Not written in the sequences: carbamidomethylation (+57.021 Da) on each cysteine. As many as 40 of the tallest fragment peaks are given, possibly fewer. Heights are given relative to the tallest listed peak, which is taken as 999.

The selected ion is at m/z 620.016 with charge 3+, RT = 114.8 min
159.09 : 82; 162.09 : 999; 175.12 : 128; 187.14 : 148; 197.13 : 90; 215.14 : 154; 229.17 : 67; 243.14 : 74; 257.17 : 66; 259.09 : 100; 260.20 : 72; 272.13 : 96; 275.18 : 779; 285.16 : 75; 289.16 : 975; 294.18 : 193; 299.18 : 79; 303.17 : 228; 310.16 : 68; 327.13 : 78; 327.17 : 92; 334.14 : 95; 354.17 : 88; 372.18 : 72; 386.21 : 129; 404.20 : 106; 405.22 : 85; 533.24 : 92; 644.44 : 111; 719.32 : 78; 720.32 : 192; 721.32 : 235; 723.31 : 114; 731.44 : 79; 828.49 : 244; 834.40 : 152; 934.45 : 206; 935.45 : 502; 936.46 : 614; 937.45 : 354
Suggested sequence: DAFVLEEILPTLAADLK
Confidence: possible
Also possible: none close
Measured neutral mass: 1857.026 Da
Peaks accounted for:
159.09 : 82 unassigned; 162.09 : 999 unassigned; 175.12 : 128 unassigned; 187.14 : 148 unassigned; 197.13 : 90 unassigned; 215.14 : 154 unassigned; 229.17 : 67 unassigned; 243.14 : 74 unassigned; 257.17 : 66 unassigned; 259.09 : 100 unassigned; 260.20 : 72 y2; 272.13 : 96 unassigned; 275.18 : 779 unassigned; 285.16 : 75 unassigned; 289.16 : 975 unassigned; 294.18 : 193 unassigned; 299.18 : 79 unassigned; 303.17 : 228 unassigned; 310.16 : 68 unassigned; 327.13 : 78 unassigned; 327.17 : 92 unassigned; 334.14 : 95 b3; 354.17 : 88 unassigned; 372.18 : 72 unassigned; 386.21 : 129 unassigned; 404.20 : 106 unassigned; 405.22 : 85 unassigned; 533.24 : 92 unassigned; 644.44 : 111 unassigned; 719.32 : 78 unassigned; 720.32 : 192 unassigned; 721.32 : 235 unassigned; 723.31 : 114 unassigned; 731.44 : 79 y7; 828.49 : 244 y8; 834.40 : 152 unassigned; 934.45 : 206 unassigned; 935.45 : 502 unassigned; 936.46 : 614 unassigned; 937.45 : 354 unassigned

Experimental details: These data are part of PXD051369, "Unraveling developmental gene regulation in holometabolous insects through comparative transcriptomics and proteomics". The material is from Bombyx mori. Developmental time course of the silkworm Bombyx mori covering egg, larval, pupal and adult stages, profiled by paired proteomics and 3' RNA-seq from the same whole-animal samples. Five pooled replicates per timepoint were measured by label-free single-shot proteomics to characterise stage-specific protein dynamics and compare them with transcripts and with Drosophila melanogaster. Experimental condition: material: whole animal; time: egg, freshly laid (white); stage: egg. The protease here was trypsin. Fragmentation was carried out by HCD, with Orbitrap Exploris 480 as the instrument.